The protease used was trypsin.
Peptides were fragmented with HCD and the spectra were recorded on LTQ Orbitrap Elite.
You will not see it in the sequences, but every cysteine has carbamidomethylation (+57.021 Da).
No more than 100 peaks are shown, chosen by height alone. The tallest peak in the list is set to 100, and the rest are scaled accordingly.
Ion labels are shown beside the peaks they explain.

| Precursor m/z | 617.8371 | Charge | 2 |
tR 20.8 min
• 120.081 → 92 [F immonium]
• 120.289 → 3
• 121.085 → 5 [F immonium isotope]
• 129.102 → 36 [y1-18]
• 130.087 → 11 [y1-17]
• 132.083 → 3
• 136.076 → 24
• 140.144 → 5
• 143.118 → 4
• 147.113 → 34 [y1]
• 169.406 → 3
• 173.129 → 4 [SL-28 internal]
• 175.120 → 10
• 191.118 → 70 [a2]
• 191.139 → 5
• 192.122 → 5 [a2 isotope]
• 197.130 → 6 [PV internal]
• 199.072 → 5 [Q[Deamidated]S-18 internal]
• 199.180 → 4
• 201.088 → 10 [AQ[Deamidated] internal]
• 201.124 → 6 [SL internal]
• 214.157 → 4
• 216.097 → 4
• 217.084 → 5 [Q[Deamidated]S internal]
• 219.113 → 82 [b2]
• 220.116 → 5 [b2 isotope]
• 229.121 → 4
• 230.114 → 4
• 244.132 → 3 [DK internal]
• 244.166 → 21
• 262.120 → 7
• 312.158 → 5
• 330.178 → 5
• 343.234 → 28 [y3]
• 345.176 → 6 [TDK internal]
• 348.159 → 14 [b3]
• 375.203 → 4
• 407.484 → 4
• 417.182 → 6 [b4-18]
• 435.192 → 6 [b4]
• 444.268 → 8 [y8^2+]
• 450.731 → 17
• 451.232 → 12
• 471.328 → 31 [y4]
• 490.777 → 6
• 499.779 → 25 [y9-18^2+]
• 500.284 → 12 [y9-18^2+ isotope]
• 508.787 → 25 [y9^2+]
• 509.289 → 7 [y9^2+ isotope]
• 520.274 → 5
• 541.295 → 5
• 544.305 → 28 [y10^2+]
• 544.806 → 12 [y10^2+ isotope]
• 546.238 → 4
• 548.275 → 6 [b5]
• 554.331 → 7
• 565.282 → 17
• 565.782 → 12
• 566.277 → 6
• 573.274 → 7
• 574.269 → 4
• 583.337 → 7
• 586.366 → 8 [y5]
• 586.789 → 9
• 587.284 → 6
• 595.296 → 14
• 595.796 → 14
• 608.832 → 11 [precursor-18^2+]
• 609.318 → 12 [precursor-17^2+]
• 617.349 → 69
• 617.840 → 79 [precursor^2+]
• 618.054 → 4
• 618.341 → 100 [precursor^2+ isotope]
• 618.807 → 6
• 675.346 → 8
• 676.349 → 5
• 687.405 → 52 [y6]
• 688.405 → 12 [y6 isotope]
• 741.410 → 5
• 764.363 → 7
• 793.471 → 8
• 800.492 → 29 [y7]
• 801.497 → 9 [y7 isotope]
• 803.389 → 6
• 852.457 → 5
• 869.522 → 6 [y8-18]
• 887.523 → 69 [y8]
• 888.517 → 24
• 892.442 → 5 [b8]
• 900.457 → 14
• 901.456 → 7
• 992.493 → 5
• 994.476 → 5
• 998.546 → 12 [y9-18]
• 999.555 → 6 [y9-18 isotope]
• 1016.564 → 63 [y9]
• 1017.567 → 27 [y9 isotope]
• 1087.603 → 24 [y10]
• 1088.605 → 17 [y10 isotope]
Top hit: FAQ[Deamidated]SLTDKPVK
Chance of being right: 99%
PTMs: deamidation on Q3 | Monoisotopic mass: 1233.6605 Da | Precursor error: -0.7 ppm | Share of listed intensity explained: 71% | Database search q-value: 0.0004 | Precursor neutral mass: 1233.660 Da | Stretches of unproven order: P9-V10